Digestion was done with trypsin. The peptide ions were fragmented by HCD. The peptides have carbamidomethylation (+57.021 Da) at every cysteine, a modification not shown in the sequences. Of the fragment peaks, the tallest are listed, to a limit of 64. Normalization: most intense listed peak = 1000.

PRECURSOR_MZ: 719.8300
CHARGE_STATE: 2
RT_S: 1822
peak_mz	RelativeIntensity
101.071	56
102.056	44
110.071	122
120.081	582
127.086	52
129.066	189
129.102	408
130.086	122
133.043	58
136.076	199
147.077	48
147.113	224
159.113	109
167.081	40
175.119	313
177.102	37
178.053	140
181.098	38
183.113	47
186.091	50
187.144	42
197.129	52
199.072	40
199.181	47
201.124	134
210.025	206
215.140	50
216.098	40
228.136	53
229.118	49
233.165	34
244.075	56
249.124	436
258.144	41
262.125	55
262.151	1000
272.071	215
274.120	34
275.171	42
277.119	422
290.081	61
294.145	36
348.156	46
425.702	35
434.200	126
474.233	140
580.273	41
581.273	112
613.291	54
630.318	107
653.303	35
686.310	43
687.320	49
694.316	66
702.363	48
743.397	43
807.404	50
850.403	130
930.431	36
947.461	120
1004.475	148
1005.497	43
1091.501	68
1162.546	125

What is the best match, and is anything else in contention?
* FEASGPPTAFGN[Deamidated]SR, 0.90

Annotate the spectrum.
{"immonium E": 102.06, "immonium F": 120.08, "y1+": 175.12, "internal-ASG": 216.10, "a2+": 249.12, "y2+": 262.15, "b2+": 277.12, "b3+": 348.16, "y8++": 425.70, "y4+": 434.20, "y9++": 474.23, "y5+": 581.27, "b7+": 686.31, "y8+": 850.40, "y9-NH3+": 930.43, "y9+": 947.46, "y10+": 1004.48, "y11+": 1091.50, "y12+": 1162.55}

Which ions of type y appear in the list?
y1, y2, y4, y5, y8, y9, y10, y11 and y12.

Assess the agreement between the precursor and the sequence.
Theoretical m/z 719.8335; mass error -4.9 ppm.